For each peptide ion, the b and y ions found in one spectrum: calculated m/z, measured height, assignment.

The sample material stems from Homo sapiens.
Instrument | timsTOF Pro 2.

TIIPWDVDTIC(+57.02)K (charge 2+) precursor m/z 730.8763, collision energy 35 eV
215.139   123 (b2+)
307.143   258 (y2+)
328.223   573 (b3+)
420.228   651 (y3+)
425.276   135 (b4+)
521.275   123 (y4+)
636.302   247 (y5+)
735.371   483 (y6+)
850.398   460 (y7+)
940.477   584 (b8+)
1036.477   460 (y8+)
1041.525   112 (b9+)
1133.530   999 (y9+)
1246.614   236 (y10+)

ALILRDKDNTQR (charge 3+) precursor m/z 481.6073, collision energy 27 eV
298.213   79 (b3+)
303.178   76 (y2+)
404.225   181 (y3+)
463.277   122 (b8++)
516.763   241 (y8++)
518.268   145 (y4+)
520.298   323 (b9++)
573.305   719 (y9++)
629.847   999 (y10++)
633.295   267 (y5+)
634.852   115 (b11++)
682.425   165 (b6+)
686.389   277 (y11++)
761.390   33 (y6+)
810.520   109 (b7+)
925.547   33 (b8+)
1039.589   33 (b9+)
1145.602   89 (y9+)

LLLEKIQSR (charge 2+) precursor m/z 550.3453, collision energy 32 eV
340.259   999 (b3+)
390.210   271 (y3+)
503.294   641 (y4+)
631.389   888 (y5+)
760.431   604 (y6+)
873.515   666 (y7+)

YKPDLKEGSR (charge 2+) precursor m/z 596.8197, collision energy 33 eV
292.166   348 (b2+)
319.172   522 (y3+)
448.215   363 (y4+)
504.245   174 (b4+)
576.310   719 (y5+)
689.394   484 (y6+)
804.421   166 (y7+)
901.474   999 (y8+)
1029.569   174 (y9+)

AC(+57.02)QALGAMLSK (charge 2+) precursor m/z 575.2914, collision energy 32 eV
360.134   232 (b3+)
478.269   627 (y4+)
544.255   999 (b5+)
549.307   279 (y5+)
606.328   534 (y6+)
719.412   232 (y7+)
790.449   604 (y8+)
918.508   534 (y9+)

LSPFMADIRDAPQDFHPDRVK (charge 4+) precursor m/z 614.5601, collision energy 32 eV
376.214   461 (y6++)
402.282   878 (y3+)
449.748   395 (y7++)
507.262   999 (y8++)
517.309   659 (y4+)
614.362   680 (y5+)
751.421   110 (y6+)
790.900   549 (y13++)
847.442   604 (y14++)
940.474   439 (y16++)
1005.994   241 (y17++)
1013.516   307 (y8+)
1079.529   110 (y18++)

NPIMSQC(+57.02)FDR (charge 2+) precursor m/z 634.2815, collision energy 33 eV
290.146   155 (y2+)
325.187   999 (b3+)
437.214   281 (y3+)
456.228   844 (b4+)
597.245   450 (y4+)
725.304   310 (y5+)
812.336   619 (y6+)
943.376   859 (y7+)
1056.460   563 (y8+)

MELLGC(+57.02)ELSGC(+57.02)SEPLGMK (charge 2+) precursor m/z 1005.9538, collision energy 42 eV
261.090   460 (b2+)
374.174   983 (b3+)
487.258   190 (b4+)
545.312   999 (y5+)
761.386   698 (y7+)
833.353   491 (b7+)
946.437   333 (b8+)
978.438   333 (y9+)
1065.470   571 (y10+)
1178.554   174 (y11+)
1337.553   174 (b12+)
1467.628   333 (y13+)
1524.649   159 (y14+)